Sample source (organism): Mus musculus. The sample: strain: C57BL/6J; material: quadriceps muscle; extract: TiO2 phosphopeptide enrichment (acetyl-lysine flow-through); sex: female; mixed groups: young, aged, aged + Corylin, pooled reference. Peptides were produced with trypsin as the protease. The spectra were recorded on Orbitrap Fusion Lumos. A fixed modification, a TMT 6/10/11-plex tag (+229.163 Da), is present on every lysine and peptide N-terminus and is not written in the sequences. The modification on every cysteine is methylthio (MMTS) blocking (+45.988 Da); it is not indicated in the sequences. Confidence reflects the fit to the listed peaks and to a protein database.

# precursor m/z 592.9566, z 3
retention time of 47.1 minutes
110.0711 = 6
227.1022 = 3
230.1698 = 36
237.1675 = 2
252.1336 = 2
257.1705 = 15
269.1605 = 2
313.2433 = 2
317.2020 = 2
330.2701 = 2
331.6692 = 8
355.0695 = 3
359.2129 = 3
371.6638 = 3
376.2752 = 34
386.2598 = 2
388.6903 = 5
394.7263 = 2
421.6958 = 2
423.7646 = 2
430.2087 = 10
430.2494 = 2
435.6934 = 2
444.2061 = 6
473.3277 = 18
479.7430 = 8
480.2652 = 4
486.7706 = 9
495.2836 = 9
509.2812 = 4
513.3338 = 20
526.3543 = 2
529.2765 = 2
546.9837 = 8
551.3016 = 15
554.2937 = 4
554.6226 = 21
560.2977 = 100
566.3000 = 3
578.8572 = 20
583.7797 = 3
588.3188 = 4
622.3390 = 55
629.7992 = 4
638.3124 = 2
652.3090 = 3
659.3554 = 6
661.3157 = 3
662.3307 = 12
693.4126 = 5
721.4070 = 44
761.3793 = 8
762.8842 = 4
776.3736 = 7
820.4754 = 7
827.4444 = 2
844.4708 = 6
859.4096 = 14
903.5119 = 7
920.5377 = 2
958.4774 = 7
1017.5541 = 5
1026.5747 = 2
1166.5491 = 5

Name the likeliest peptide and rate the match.
SYAAVVT(+79.97)NCHK
How sure: near certain, 99%
Lower-ranked matches: -

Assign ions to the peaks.
imm. H 110.0711; cleaved tag 230.1698; y(2)++ 257.1705; b(1) 317.2020; y(3)++ 331.6692; y(1) 376.2752; y(4)++ 388.6903; y(5)-H3PO4++ 430.2087; y(6)-H3PO4++ 479.7430; b(2) 480.2652; y(2) 513.3338; y(7)-H3PO4++ 529.2765; b(3) 551.3016; precursor-H3PO4+++ 560.2977; b(4) 622.3390; b(10)-H3PO4++ 652.3090; y(3) 662.3307; a(5) 693.4126; b(5) 721.4070; y(4) 776.3736; b(6) 820.4754; y(5)-H3PO4 859.4096; b(7)-H3PO4 903.5119; y(6)-H3PO4 958.4774; b(8)-H3PO4 1017.5541; b(9)-H3PO4 1166.5491

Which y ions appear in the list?
y1, y2, y3 and y4.